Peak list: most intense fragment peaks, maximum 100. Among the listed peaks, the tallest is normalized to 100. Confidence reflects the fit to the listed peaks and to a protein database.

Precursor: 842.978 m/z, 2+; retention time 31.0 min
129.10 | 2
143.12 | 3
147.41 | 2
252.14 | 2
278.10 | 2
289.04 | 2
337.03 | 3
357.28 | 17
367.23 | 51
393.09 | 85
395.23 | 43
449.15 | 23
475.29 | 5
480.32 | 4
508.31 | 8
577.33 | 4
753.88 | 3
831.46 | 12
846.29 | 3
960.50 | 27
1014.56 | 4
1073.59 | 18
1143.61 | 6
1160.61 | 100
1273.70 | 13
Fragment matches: 475.29: y4; 831.46: y7; 960.50: y8; 1073.59: y9; 1160.61: y10; 1273.70: y11; 129.10: y1-H2O; 395.23: b4-NH3; 508.31: b5-NH3
Possible peptides:
1. QLGLISLENLENTLK [strong, 90%]
Modifications: none
Elemental formula: C74H129N19O25
Calculated monoisotopic mass: 1683.9407 Da
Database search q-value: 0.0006
Measured neutral mass: 1683.941 Da

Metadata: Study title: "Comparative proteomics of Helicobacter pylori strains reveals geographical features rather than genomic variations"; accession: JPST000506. Digestion was done with trypsin.